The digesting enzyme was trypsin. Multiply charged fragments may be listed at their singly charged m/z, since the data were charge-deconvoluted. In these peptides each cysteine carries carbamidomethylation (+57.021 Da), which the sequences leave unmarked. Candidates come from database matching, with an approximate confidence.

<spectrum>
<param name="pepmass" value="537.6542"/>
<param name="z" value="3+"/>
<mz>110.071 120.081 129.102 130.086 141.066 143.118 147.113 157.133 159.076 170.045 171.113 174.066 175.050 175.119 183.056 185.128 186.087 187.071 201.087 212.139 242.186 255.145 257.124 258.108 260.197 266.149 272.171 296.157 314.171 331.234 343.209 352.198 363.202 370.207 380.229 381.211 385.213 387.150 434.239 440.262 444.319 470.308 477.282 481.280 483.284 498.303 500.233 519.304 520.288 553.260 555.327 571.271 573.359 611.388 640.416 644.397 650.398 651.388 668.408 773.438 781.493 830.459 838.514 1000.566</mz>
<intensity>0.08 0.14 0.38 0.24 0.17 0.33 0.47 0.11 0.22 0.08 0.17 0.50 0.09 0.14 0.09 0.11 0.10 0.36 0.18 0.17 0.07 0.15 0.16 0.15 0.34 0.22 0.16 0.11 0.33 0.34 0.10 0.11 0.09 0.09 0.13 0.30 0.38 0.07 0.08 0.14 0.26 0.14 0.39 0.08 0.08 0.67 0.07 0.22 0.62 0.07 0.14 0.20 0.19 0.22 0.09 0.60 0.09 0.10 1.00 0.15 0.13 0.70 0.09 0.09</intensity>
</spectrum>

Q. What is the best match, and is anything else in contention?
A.
- KGQALLGLGEAELAIK - high

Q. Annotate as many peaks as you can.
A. 129.102: y1-H2O | 130.086: y1-NH3 | 143.118: LG-CO internal | 147.113: y1 | 157.133: AL-CO internal | 159.076: GE-CO internal | 171.113: LG internal | 185.128: AL internal | 186.087: GQ internal | 187.071: GE internal | 201.087: EA internal | 242.186: y2-H2O | 257.124: GQA internal | 258.108: GEA internal | 260.197: y2 | 314.171: AEL internal | 331.234: y3 | 370.207: GQAL internal | 387.150: GEAE internal | 444.319: y4 | 470.308: a5 | 481.280: b5-NH3 | 498.303: b5 | 573.359: y5 | 611.388: b6 | 640.416: a7 | 644.397: y6 | 650.398: b7-H2O | 651.388: b7-NH3 | 668.408: b7 | 773.438: y7 | 781.493: b8 | 830.459: y8 | 838.514: b9 | 1000.566: y10

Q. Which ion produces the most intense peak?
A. The ion b7 gives the peak at m/z 668.408; it corresponds to the first 7 residues (KGQALLG), charge 1+.